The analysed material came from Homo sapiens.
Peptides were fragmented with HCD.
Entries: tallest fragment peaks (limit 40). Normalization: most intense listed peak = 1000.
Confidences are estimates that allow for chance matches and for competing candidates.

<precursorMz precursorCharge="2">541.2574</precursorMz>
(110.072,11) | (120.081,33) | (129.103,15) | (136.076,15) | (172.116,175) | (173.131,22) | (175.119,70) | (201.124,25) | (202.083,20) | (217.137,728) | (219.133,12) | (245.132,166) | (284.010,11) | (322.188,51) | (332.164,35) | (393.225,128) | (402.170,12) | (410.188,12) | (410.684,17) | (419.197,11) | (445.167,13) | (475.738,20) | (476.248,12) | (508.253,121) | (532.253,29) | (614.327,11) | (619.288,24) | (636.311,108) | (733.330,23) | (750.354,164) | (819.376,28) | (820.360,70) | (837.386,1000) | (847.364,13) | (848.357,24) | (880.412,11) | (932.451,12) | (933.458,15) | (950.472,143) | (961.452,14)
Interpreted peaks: y(1) at 175.12; y(2) at 322.19; y(3) at 393.23; y(4) at 508.25; y(5) at 636.31; y(6) at 750.35; y(7) at 837.39; y(7)++ at 419.20; y(8) at 950.47; y(8)++ at 475.74; b(2) at 245.13; b(3) at 332.16; y(5)-NH3 at 619.29; y(6)-NH3 at 733.33; y(7)-H2O at 819.38; y(7)-NH3 at 820.36; y(7)-H2O++ at 410.19; y(7)-NH3++ at 410.68; a(2) at 217.14; precursor-H2O++ at 532.25; int(LS) at 201.12; int(SN) at 202.08; int(SNQD) at 445.17; imm. F at 120.08
First choice: MLSNQDAFR
Conf.: 0.99
PTMs: none; Monoisotopic mass: 1080.5022 Da; Precursor error: -1.8 ppm; From protein: Differentially expressed in FDCP 6 homolog (DEF6, Q9H4E7); Taxon: Homo sapiens; Residues whose order the peaks leave open: none